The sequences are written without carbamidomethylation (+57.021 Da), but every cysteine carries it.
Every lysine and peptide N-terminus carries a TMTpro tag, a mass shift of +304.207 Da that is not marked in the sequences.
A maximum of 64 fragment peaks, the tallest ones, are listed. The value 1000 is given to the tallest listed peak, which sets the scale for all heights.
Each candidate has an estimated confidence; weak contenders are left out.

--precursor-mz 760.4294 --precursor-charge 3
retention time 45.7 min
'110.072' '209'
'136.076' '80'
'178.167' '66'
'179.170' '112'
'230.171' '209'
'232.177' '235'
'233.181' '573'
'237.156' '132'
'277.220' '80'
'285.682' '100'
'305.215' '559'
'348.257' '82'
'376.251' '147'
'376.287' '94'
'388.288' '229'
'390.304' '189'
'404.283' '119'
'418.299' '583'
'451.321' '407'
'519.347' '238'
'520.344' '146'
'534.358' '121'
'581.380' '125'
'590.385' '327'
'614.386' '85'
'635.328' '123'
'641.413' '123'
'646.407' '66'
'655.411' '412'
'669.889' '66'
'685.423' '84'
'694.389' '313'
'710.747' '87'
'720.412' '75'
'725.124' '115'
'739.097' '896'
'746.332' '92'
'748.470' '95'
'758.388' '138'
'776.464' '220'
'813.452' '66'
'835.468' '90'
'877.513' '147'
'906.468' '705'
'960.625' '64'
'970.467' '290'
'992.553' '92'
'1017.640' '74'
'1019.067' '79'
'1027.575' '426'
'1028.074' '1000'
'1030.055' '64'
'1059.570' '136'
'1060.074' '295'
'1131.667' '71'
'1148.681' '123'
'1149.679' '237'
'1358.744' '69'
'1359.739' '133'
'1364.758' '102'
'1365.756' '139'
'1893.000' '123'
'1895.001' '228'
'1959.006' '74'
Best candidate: LTAWTKPDCM(ox)K
How sure: firm
Modified residues: oxidation on M10
Calculated monoisotopic mass: 2278.2635 Da
Error: +1.2 ppm
Organism: Homo sapiens
Residues the ladder does not order: P7-D8, C9-M10
Annotation:
451.321,y1
758.388,y3
970.467,y5
418.299,b1
519.347,b2
590.385,b3
776.464,b4
877.513,b5
655.411,b6 2+
534.358,y2-CH4SO
694.389,y3-CH4SO
646.407,b6-H2O 2+
906.468,b10-NH3 2+
390.304,a1
748.470,a4
739.097,precursor-CH4SO 3+
305.215,intact tag

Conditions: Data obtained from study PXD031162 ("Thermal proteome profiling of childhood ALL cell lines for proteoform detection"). Material from Homo sapiens was analysed. Thermal proteome profiling of 20 childhood B cell precursor acute lymphoblastic leukemia cell lines was used to detect functional proteoform groups from peptide melting curves and to link proteoform thermal stability to drug sensitivity. Each TMTpro 16-plex set combines eight heating temperatures (41–63 °C) of two cell lines and was deeply fractionated by HiRIEF before LC-MS/MS. Sample conditions: material: cells; health: childhood B cell precursor acute lymphoblastic leukemia; extract: soluble protein after heat treatment; fraction: 55. Proteolysis was carried out with trypsin. Instrument: Q Exactive HF; fragmentation: HCD.